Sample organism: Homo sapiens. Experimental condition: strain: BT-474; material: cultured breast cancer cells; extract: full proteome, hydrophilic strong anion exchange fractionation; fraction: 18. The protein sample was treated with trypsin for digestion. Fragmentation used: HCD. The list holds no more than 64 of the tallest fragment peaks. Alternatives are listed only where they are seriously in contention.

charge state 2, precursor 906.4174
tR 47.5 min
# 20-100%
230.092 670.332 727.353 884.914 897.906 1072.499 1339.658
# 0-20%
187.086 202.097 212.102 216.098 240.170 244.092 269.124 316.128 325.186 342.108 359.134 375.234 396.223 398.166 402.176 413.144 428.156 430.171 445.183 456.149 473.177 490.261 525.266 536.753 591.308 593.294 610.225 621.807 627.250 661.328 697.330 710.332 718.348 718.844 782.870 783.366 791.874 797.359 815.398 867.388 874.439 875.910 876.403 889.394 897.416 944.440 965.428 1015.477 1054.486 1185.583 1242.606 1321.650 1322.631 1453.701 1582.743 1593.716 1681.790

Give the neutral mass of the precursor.
Neutral mass: 1810.820 Da; formula: (m/z − 1.00728) × 2.

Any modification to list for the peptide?
Yes. Mods: carbamylation on the N-terminus.

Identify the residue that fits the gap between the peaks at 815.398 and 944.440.
The step is 129.042; glutamate (E) has residue mass 129.043 and matches it.

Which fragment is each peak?
202.097 (a1), 212.102 (NP internal), 216.098 (EN-CO internal), 230.092 (b1), 244.092 (EN internal), 269.124 (NPG internal), 325.186 (PGLG internal), 359.134 (b2), 375.234 (y3), 396.223 (PGLGA internal), 398.166 (ENPG internal), 445.183 (a3), 456.149 (b3-NH3), 473.177 (b3), 490.261 (y4), 525.266 (PGLGAE internal), 536.753 (y10^2), 591.308 (y5), 593.294 (y11^2), 610.225 (b5-NH3), 621.807 (y12^2), 627.250 (b5), 661.328 (y13-H2O^2), 670.332 (y13^2), 718.348 (y14-H2O^2), 718.844 (y14-NH3^2), 727.353 (y14^2), 782.870 (y15-H2O^2), 783.366 (y15-NH3^2), 791.874 (y15^2), 797.359 (b7), 815.398 (y7), 897.416 (prec-H2O^2), 897.906 (prec-NH3^2), 944.440 (y8), 1015.477 (y9), 1054.486 (y10-H2O), 1072.499 (y10), 1185.583 (y11), 1242.606 (y12), 1321.650 (y13-H2O), 1322.631 (y13-NH3), 1339.658 (y13), 1453.701 (y14), 1582.743 (y15)

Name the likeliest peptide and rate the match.
[+43.0058]-WENPGLGAESHTDSLR, secure, 99%